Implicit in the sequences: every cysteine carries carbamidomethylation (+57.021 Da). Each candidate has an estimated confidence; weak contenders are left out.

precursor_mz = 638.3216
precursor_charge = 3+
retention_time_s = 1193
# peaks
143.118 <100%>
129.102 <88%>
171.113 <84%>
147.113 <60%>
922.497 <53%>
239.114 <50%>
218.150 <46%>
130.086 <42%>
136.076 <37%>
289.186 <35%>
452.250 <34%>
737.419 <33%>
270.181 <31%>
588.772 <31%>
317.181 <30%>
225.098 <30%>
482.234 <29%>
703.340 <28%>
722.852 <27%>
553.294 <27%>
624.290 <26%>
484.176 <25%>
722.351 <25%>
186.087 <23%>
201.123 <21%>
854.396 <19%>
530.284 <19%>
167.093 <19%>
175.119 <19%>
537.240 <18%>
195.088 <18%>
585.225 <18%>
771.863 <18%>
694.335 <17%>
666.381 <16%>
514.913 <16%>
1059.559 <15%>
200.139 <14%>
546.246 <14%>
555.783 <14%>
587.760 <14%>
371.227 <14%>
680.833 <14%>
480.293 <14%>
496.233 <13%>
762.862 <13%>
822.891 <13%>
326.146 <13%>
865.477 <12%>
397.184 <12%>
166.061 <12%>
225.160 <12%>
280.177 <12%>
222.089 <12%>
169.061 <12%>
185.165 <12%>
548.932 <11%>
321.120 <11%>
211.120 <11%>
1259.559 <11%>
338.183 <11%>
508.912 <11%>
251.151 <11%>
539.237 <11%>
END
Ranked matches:
1. AVVTHSSGN[Deamidated]HGQALTYAAK, 99%
Calculated monoisotopic mass: 1911.9439 Da
Protein's organism: Homo sapiens
Neutral mass: 1911.943 Da
Residues whose order the peaks leave open: A1-V2, S6-N9
Fragment matches:
mz,ion
147.113,y1
218.150,y2
289.186,y3
452.250,y4
553.294,y5
666.381,y6
737.419,y7
865.477,y8
922.497,y9
1059.559,y10
530.284,y10(2+)
703.340,y14(2+)
771.863,y15(2+)
171.113,b2
270.181,b3
371.227,b4
854.396,b9
496.233,b10(2+)
588.772,b12(2+)
624.290,b13(2+)
680.833,b14(2+)
129.102,y1-18
130.086,y1-17
200.139,y2-18
201.123,y2-17
694.335,y14-18(2+)
762.862,y15-18(2+)
722.351,b15-18(2+)
143.118,a2
167.093,int HG-28
186.087,int GQ
195.088,int HG
211.120,int TH-28
225.098,int HS
239.114,int TH
326.146,int THS
338.183,int VTH
136.076,imm Y
722.852,b15-18(2+) isotope

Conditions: The origin of the sample is Homo sapiens. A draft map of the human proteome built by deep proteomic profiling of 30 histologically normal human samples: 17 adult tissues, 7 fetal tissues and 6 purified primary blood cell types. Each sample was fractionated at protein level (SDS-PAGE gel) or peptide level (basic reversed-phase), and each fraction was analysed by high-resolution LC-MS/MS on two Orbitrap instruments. Sample conditions: clinical group: histologically normal; time: fetal; material: testis; extract: basic reversed-phase peptide fractionation; method: basic reversed-phase fractionation, LTQ Orbitrap Elite; fraction: 22. Protease for the digest: trypsin. Note that fragmentation was by HCD.